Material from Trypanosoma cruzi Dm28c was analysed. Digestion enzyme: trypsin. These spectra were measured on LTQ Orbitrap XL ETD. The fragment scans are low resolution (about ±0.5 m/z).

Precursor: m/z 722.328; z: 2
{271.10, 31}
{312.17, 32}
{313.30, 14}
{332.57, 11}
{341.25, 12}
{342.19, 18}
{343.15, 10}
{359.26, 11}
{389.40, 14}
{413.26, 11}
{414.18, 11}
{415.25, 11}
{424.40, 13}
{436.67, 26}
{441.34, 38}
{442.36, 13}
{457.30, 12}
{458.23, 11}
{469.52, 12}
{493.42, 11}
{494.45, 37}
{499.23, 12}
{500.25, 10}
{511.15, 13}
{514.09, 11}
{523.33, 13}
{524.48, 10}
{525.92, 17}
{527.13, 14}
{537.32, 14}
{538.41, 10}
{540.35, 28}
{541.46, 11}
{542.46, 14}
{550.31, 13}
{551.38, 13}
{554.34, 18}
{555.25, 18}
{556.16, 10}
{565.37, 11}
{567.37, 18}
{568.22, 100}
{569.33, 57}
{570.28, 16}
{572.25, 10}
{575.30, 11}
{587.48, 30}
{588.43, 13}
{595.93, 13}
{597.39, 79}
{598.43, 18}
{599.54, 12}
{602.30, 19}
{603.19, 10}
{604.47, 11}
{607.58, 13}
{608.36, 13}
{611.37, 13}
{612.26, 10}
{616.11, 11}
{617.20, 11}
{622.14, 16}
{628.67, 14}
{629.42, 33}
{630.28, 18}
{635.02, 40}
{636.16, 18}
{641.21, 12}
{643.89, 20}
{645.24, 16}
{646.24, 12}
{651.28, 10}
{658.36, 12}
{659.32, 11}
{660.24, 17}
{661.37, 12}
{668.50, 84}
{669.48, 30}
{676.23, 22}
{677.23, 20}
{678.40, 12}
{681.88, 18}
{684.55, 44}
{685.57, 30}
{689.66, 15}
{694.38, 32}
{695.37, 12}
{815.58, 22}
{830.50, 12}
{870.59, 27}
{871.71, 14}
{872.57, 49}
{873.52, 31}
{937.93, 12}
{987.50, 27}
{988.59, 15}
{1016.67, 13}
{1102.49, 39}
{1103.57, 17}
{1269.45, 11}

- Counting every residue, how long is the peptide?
  A total of 13 residues.

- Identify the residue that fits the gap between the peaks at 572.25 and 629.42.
  Taking the difference yields 57.17, in agreement with glycine (G), residue mass 57.02.

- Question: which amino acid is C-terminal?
  Arginine, R.

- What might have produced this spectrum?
  (fo)-ELADDGFAGVEHR [high]

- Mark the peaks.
  271.10	b2
312.17	y2
342.19	b3
441.34	y3
442.36	y3 M+1
457.30	b4
494.45	y9++
540.35	y4
541.46	y4 M+1
554.34	b5-H2O
572.25	b5
587.48	y11++
597.39	y5
598.43	y5 M+1
611.37	b6-H2O
629.42	b6
630.28	b6 M+1
668.50	y6
669.48	y6 M+1
815.58	y7
872.57	y8
873.52	y8 M+1
987.50	y9
988.59	y9 M+1
1102.49	y10
1103.57	y10 M+1

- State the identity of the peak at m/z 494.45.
  The signal at m/z 494.45 is annotated y9++: the last 9 residues (DGFAGVEHR), charge 2+.

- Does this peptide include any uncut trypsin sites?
  No site was missed.

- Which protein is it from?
  40S ribosomal protein S3 (C3747_193g64, A0A2V2X1A2), residues 27 to 39 (other genes whose proteins hold it: 1).